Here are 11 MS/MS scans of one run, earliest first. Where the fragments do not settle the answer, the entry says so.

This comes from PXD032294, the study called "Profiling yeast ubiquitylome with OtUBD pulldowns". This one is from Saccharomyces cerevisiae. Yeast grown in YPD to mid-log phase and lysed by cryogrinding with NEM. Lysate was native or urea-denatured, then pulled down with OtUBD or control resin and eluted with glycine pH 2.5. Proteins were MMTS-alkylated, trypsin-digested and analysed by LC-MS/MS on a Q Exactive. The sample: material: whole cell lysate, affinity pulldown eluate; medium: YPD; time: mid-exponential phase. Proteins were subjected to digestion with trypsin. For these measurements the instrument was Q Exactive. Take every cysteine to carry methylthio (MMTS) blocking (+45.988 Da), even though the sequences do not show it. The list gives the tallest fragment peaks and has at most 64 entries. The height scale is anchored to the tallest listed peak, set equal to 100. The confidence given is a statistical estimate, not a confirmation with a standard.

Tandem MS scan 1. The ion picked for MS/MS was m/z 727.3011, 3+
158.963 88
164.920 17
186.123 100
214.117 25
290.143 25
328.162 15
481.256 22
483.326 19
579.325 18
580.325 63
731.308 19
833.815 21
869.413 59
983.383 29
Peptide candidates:
* NVNANSNSETENDNDRDDR isolated at M+1	0.60
Ions assigned:
158.963 88 none
164.920 17 none
186.123 100 a2
214.117 25 b2
290.143 25 y2
328.162 15 b3
481.256 22 none
483.326 19 none
579.325 18 none
580.325 63 none
731.308 19 none
833.815 21 y14^2
869.413 59 none
983.383 29 y17^2

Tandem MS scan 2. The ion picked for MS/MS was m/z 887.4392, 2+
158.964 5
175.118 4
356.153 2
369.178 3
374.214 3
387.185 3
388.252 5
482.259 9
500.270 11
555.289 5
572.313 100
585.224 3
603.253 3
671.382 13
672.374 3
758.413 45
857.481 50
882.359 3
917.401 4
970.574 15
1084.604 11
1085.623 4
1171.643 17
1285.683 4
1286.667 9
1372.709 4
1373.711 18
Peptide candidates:
* ASN[+0.9840]GASNSNIVSVPTGAAR	0.70
* ASNGASN[+0.9840]SNIVSVPTGAAR	0.30
The fragments leave the site open.
Ions assigned for the leading candidate:
158.964 5 none
175.118 4 y1
356.153 2 none
369.178 3 none
374.214 3 y4
387.185 3 none
388.252 5 none
482.259 9 none
500.270 11 none
555.289 5 y6-17
572.313 100 y6
585.224 3 b7-18
603.253 3 none
671.382 13 y7
672.374 3 none
758.413 45 y8
857.481 50 y9
882.359 3 none
917.401 4 b10
970.574 15 y10
1084.604 11 y11
1085.623 4 none
1171.643 17 y12
1285.683 4 y13
1286.667 9 none
1372.709 4 y14
1373.711 18 none

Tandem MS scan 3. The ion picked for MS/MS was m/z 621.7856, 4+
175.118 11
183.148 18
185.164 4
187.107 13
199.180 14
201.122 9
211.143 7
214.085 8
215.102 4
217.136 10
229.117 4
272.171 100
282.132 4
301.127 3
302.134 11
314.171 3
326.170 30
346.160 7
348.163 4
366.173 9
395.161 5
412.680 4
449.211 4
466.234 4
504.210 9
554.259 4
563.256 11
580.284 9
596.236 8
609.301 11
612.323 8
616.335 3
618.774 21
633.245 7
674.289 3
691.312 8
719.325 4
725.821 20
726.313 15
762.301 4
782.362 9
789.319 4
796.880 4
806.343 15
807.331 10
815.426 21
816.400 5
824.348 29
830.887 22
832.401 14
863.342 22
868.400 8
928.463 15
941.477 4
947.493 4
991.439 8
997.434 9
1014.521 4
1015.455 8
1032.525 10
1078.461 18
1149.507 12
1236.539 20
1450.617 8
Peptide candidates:
* YGVEGDEKEAASYFYTMFAFR isolated at M+3	0.25
Ions assigned:
175.118 11 y1
183.148 18 none
185.164 4 none
187.107 13 none
199.180 14 none
201.122 9 none
211.143 7 none
214.085 8 none
215.102 4 none
217.136 10 none
229.117 4 none
272.171 100 none
282.132 4 none
301.127 3 none
302.134 11 none
314.171 3 none
326.170 30 none
346.160 7 none
348.163 4 none
366.173 9 none
395.161 5 none
412.680 4 none
449.211 4 b4
466.234 4 none
504.210 9 b9^2
554.259 4 none
563.256 11 none
580.284 9 none
596.236 8 none
609.301 11 none
612.323 8 none
616.335 3 none
618.774 21 b12^2
633.245 7 none
674.289 3 none
691.312 8 b13-18^2
719.325 4 none
725.821 20 none
726.313 15 none
762.301 4 none
782.362 9 none
789.319 4 none
796.880 4 none
806.343 15 none
807.331 10 none
815.426 21 none
816.400 5 none
824.348 29 none
830.887 22 none
832.401 14 none
863.342 22 none
868.400 8 none
928.463 15 none
941.477 4 none
947.493 4 none
991.439 8 none
997.434 9 none
1014.521 4 none
1015.455 8 none
1032.525 10 none
1078.461 18 b10
1149.507 12 b11
1236.539 20 b12
1450.617 8 none

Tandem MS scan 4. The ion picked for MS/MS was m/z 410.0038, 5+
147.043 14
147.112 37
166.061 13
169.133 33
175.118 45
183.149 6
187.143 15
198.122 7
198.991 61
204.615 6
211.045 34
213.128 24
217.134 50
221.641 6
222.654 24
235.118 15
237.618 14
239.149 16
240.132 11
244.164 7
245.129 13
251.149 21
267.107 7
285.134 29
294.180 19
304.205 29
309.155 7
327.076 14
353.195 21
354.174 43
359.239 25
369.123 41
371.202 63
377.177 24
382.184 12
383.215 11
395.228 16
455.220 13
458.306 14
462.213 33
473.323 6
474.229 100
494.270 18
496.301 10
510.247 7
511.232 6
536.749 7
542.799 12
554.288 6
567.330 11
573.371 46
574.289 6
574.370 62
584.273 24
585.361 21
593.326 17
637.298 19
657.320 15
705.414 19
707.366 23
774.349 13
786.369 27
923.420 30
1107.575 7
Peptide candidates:
* YPHFQVHYVVHYPSDR isolated at M+2	0.90
Ions assigned:
147.043 14 none
147.112 37 none
166.061 13 none
169.133 33 none
175.118 45 y1
183.149 6 none
187.143 15 none
198.122 7 none
198.991 61 none
204.615 6 none
211.045 34 none
213.128 24 none
217.134 50 none
221.641 6 none
222.654 24 none
235.118 15 none
237.618 14 y4^2
239.149 16 none
240.132 11 none
244.164 7 none
245.129 13 none
251.149 21 none
267.107 7 none
285.134 29 none
294.180 19 none
304.205 29 none
309.155 7 none
327.076 14 none
353.195 21 none
354.174 43 none
359.239 25 none
369.123 41 none
371.202 63 none
377.177 24 y3
382.184 12 none
383.215 11 none
395.228 16 none
455.220 13 b7^2
458.306 14 none
462.213 33 none
473.323 6 none
474.229 100 y4
494.270 18 none
496.301 10 none
510.247 7 none
511.232 6 none
536.749 7 b8^2
542.799 12 none
554.288 6 none
567.330 11 none
573.371 46 none
574.289 6 none
574.370 62 none
584.273 24 none
585.361 21 none
593.326 17 none
637.298 19 y5
657.320 15 none
705.414 19 none
707.366 23 none
774.349 13 y6
786.369 27 none
923.420 30 none
1107.575 7 none

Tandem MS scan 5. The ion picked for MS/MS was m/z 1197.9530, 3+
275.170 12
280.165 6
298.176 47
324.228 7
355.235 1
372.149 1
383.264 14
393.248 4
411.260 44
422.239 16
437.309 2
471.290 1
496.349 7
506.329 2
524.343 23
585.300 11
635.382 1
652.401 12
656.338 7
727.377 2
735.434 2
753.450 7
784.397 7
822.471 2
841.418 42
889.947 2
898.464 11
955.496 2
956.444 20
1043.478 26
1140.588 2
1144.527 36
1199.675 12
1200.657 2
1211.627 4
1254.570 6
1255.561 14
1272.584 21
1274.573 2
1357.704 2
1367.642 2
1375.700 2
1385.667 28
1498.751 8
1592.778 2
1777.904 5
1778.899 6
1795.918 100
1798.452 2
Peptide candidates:
* ALLENVKQSESIIDGEALTPEDMTVNLLKHQR	0.50
Ions assigned:
275.170 12 none
280.165 6 none
298.176 47 none
324.228 7 none
355.235 1 none
372.149 1 none
383.264 14 none
393.248 4 none
411.260 44 none
422.239 16 none
437.309 2 none
471.290 1 none
496.349 7 none
506.329 2 none
524.343 23 none
585.300 11 none
635.382 1 none
652.401 12 none
656.338 7 none
727.377 2 none
735.434 2 none
753.450 7 none
784.397 7 none
822.471 2 none
841.418 42 none
889.947 2 none
898.464 11 none
955.496 2 none
956.444 20 none
1043.478 26 none
1140.588 2 y20^2
1144.527 36 none
1199.675 12 none
1200.657 2 none
1211.627 4 none
1254.570 6 none
1255.561 14 none
1272.584 21 none
1274.573 2 none
1357.704 2 none
1367.642 2 none
1375.700 2 none
1385.667 28 none
1498.751 8 none
1592.778 2 none
1777.904 5 y15-17
1778.899 6 y15-17 M+1
1795.918 100 none
1798.452 2 none

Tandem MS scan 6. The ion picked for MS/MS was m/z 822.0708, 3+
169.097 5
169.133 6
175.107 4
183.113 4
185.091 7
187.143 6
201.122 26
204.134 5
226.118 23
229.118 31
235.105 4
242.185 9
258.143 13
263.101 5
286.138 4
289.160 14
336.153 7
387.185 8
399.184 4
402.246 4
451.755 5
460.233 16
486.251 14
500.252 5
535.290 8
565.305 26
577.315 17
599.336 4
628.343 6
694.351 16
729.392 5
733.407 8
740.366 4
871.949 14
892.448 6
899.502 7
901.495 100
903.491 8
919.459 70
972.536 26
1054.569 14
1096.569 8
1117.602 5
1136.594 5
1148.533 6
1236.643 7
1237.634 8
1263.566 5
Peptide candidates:
* LKPTAETLEAFDNDPQEYINR	0.90
Ions assigned:
169.097 5 none
169.133 6 none
175.107 4 none
183.113 4 none
185.091 7 none
187.143 6 none
201.122 26 none
204.134 5 none
226.118 23 none
229.118 31 none
235.105 4 none
242.185 9 b2
258.143 13 none
263.101 5 none
286.138 4 none
289.160 14 y2
336.153 7 none
387.185 8 none
399.184 4 internal PTAE
402.246 4 y3
451.755 5 none
460.233 16 y7^2
486.251 14 none
500.252 5 none
535.290 8 none
565.305 26 y4
577.315 17 none
599.336 4 none
628.343 6 none
694.351 16 y5
729.392 5 none
733.407 8 none
740.366 4 none
871.949 14 none
892.448 6 none
899.502 7 none
901.495 100 none
903.491 8 none
919.459 70 y7
972.536 26 none
1054.569 14 b10
1096.569 8 none
1117.602 5 none
1136.594 5 none
1148.533 6 y9
1236.643 7 none
1237.634 8 none
1263.566 5 y10

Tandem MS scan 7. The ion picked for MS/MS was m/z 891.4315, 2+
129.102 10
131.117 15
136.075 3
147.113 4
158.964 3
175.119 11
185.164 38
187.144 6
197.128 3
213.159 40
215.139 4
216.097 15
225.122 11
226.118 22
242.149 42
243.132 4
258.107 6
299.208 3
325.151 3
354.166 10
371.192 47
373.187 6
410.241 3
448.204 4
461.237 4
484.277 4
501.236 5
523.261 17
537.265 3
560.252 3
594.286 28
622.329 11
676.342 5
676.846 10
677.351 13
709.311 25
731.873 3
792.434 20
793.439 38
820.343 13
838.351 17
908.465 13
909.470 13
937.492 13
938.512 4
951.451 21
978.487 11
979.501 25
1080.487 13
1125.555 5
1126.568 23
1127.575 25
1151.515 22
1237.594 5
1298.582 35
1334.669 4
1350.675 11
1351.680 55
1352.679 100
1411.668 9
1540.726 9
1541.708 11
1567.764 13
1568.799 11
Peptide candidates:
* LQEIFAEIEN[+0.9840]GNFEK	0.99
Ions assigned:
129.102 10 y1-18
131.117 15 none
136.075 3 none
147.113 4 y1
158.964 3 none
175.119 11 none
185.164 38 none
187.144 6 none
197.128 3 none
213.159 40 none
215.139 4 none
216.097 15 none
225.122 11 b2-17
226.118 22 none
242.149 42 b2
243.132 4 none
258.107 6 none
299.208 3 none
325.151 3 none
354.166 10 b3-17
371.192 47 b3
373.187 6 none
410.241 3 none
448.204 4 none
461.237 4 internal EIFA
484.277 4 b4
501.236 5 none
523.261 17 none
537.265 3 y4
560.252 3 none
594.286 28 y5
622.329 11 none
676.342 5 none
676.846 10 none
677.351 13 none
709.311 25 y6
731.873 3 none
792.434 20 none
793.439 38 none
820.343 13 y7-18
838.351 17 y7
908.465 13 none
909.470 13 none
937.492 13 none
938.512 4 none
951.451 21 none
978.487 11 none
979.501 25 none
1080.487 13 y9
1125.555 5 none
1126.568 23 none
1127.575 25 none
1151.515 22 y10
1237.594 5 none
1298.582 35 y11
1334.669 4 none
1350.675 11 none
1351.680 55 none
1352.679 100 none
1411.668 9 y12
1540.726 9 y13
1541.708 11 none
1567.764 13 none
1568.799 11 none

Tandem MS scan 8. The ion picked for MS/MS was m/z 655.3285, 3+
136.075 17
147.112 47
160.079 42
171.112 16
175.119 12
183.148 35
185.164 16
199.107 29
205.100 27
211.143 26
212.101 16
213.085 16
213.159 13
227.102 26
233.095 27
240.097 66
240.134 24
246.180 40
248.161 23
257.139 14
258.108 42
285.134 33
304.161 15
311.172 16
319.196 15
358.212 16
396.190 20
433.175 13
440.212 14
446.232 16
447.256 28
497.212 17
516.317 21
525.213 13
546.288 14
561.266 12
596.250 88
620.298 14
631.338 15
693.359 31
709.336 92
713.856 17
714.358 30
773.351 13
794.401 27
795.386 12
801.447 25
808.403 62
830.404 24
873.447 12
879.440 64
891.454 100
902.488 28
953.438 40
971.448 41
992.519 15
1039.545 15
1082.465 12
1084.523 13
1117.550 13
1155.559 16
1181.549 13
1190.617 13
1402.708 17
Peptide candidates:
* MTAEKPDPTLAVICGAATK isolated at M+1	0.99
Ions assigned:
136.075 17 none
147.112 47 y1
160.079 42 none
171.112 16 internal AV
175.119 12 none
183.148 35 none
185.164 16 internal VI-28
199.107 29 internal PT
205.100 27 a2
211.143 26 none
212.101 16 none
213.085 16 internal PD
213.159 13 internal VI
227.102 26 none
233.095 27 b2
240.097 66 none
240.134 24 none
246.180 40 none
248.161 23 y2
257.139 14 none
258.108 42 none
285.134 33 none
304.161 15 none
311.172 16 none
319.196 15 y3
358.212 16 none
396.190 20 y8-17^2
433.175 13 b4
440.212 14 none
446.232 16 none
447.256 28 y5
497.212 17 none
516.317 21 none
525.213 13 none
546.288 14 none
561.266 12 b5
596.250 88 y6
620.298 14 none
631.338 15 none
693.359 31 none
709.336 92 y7
713.856 17 none
714.358 30 none
773.351 13 b7
794.401 27 none
795.386 12 none
801.447 25 none
808.403 62 y8
830.404 24 none
873.447 12 none
879.440 64 y9
891.454 100 none
902.488 28 none
953.438 40 b9-18
971.448 41 b9
992.519 15 y10
1039.545 15 none
1082.465 12 none
1084.523 13 b10
1117.550 13 none
1155.559 16 b11
1181.549 13 none
1190.617 13 y12
1402.708 17 y14

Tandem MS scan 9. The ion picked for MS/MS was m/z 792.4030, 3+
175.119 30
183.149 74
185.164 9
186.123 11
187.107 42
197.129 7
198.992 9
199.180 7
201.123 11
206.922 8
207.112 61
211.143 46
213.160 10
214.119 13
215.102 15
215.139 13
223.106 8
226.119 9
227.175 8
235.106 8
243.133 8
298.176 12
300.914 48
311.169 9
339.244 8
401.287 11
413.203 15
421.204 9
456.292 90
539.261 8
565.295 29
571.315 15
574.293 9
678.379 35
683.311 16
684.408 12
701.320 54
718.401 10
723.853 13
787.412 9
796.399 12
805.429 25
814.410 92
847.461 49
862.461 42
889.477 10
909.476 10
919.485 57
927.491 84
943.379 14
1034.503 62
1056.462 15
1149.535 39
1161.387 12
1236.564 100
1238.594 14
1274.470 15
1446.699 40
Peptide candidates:
* GHELTYILPISDN[+0.9840]GGSTSEILR isolated at M+2	0.90
Ions assigned:
175.119 30 y1
183.149 74 internal LP-28
185.164 9 none
186.123 11 none
187.107 42 none
197.129 7 internal LT-18
198.992 9 none
199.180 7 internal IL-28
201.123 11 internal IS
206.922 8 none
207.112 61 none
211.143 46 internal LP
213.160 10 none
214.119 13 none
215.102 15 none
215.139 13 internal LT
223.106 8 none
226.119 9 none
227.175 8 internal IL
235.106 8 none
243.133 8 internal EL
298.176 12 internal PIS
300.914 48 none
311.169 9 none
339.244 8 none
401.287 11 y3
413.203 15 internal PISD
421.204 9 none
456.292 90 none
539.261 8 none
565.295 29 none
571.315 15 none
574.293 9 none
678.379 35 none
683.311 16 b6-18
684.408 12 none
701.320 54 b6
718.401 10 y6
723.853 13 y14^2
787.412 9 none
796.399 12 b7-18
805.429 25 y7
814.410 92 b7
847.461 49 none
862.461 42 y8
889.477 10 none
909.476 10 b8-18
919.485 57 y9
927.491 84 b8
943.379 14 none
1034.503 62 y10
1056.462 15 none
1149.535 39 y11
1161.387 12 none
1236.564 100 y12
1238.594 14 none
1274.470 15 none
1446.699 40 y14

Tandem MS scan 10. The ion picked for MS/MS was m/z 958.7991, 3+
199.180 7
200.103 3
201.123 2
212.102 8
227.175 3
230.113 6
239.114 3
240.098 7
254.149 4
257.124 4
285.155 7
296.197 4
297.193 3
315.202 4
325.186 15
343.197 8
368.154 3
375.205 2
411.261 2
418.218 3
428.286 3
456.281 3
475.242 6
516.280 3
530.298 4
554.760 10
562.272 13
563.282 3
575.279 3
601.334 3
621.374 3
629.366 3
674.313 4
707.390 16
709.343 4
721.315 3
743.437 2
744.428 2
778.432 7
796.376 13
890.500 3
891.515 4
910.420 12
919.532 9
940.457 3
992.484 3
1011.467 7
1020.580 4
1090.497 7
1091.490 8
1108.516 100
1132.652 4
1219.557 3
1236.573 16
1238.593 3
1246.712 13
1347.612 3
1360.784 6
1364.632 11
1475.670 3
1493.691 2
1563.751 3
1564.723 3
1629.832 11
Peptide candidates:
* AASILYGLGFSTEAQQQPTNSFSGGWR isolated at M+1	0.95
Ions assigned:
199.180 7 internal IL-28
200.103 3 internal AQ
201.123 2 internal SI
212.102 8 b3-18
227.175 3 internal IL
230.113 6 b3
239.114 3 none
240.098 7 none
254.149 4 none
257.124 4 internal QQ
285.155 7 none
296.197 4 none
297.193 3 none
315.202 4 a4
325.186 15 b4-18
343.197 8 b4
368.154 3 none
375.205 2 none
411.261 2 none
418.218 3 y3
428.286 3 a5
456.281 3 b5
475.242 6 y4
516.280 3 none
530.298 4 none
554.760 10 y10^2
562.272 13 y5
563.282 3 none
575.279 3 none
601.334 3 b6-18
621.374 3 none
629.366 3 none
674.313 4 y12-17^2
707.390 16 none
709.343 4 y6
721.315 3 none
743.437 2 none
744.428 2 none
778.432 7 none
796.376 13 y7
890.500 3 none
891.515 4 none
910.420 12 y8
919.532 9 none
940.457 3 none
992.484 3 none
1011.467 7 y9
1020.580 4 none
1090.497 7 y10-18
1091.490 8 y10-17
1108.516 100 y10
1132.652 4 none
1219.557 3 y11-17
1236.573 16 y11
1238.593 3 none
1246.712 13 none
1347.612 3 y12-17
1360.784 6 none
1364.632 11 y12
1475.670 3 y13-17
1493.691 2 none
1563.751 3 y14
1564.723 3 none
1629.832 11 none

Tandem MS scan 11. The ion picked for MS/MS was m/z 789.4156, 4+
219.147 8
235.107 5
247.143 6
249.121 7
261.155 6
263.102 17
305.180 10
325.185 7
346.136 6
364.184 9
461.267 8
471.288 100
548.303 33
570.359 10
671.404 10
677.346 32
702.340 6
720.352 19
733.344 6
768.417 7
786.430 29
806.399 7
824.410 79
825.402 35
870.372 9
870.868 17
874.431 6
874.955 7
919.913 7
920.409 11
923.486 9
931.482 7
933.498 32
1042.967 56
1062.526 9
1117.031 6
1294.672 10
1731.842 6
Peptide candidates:
* YTKPTEPN[+0.9840]GIKLEQFIFDVFDTVPLNK	0.80
* YTKPTEPNGIKLEQFIFDVFDTVPLNK isolated at M+1	0.05
The 1 Da shift has two readings: isotope or deamidation.
Ions assigned for the leading candidate:
219.147 8 none
235.107 5 none
247.143 6 none
249.121 7 none
261.155 6 y2
263.102 17 none
305.180 10 none
325.185 7 internal PLN
346.136 6 none
364.184 9 none
461.267 8 none
471.288 100 y4
548.303 33 none
570.359 10 y5
671.404 10 y6
677.346 32 none
702.340 6 b6-18
720.352 19 b6
733.344 6 none
768.417 7 y7-18
786.430 29 y7
806.399 7 none
824.410 79 none
825.402 35 none
870.372 9 none
870.868 17 none
874.431 6 none
874.955 7 none
919.913 7 none
920.409 11 none
923.486 9 none
931.482 7 none
933.498 32 y8
1042.967 56 none
1062.526 9 none
1117.031 6 none
1294.672 10 y11
1731.842 6 none